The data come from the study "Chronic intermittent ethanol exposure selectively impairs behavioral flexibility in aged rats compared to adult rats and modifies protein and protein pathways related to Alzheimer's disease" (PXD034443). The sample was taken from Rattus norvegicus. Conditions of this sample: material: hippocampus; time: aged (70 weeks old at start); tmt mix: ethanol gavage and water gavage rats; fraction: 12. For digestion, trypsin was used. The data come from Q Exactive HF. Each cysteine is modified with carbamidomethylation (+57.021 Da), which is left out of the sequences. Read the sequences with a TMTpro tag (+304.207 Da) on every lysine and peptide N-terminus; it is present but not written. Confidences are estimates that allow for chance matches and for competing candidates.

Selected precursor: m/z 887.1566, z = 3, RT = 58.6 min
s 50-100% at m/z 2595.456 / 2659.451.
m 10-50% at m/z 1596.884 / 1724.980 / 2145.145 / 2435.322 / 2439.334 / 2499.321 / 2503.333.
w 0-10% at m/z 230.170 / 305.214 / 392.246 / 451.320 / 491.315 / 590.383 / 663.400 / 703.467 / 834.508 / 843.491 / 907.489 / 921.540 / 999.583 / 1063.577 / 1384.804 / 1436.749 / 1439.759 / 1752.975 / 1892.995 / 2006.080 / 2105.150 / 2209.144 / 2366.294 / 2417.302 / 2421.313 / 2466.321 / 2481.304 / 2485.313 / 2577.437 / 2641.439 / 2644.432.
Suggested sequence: SVVLMSHLGRPDGVPM[Oxidation]PDK
P(correct): 99%
Lower-ranked matches: -
Modifications: oxidation on M16
Elemental formula: C104[13C]14H197N27[15N]4O33S2
Monoisotopic mass: 2658.4483 Da
Precursor mass error: -0.1 ppm
Protein's organism: Rattus norvegicus
Order not shown by the fragments: H7-R10, P11-D12, G13-V14, P15-M16, P17-D18
Assignments:
2659.451: p
1596.884: b(12)
1724.980: a(14)
2145.145: b(18)-CH4SO
843.491: y(5)-CH4SO
451.320: y(1)
1752.975: b(14)
663.400: y(3)
590.383: b(3)
999.583: y(7)-CH4SO
1384.804: b(10)
907.489: y(5)
2209.144: b(18)
703.467: b(4)
491.315: b(2)
392.246: b(1)
305.214: tag ion
834.508: b(5)
2006.080: y(16)-CH4SO
1063.577: y(7)
2105.150: y(17)-CH4SO
921.540: b(6)
1892.995: y(15)-CH4SO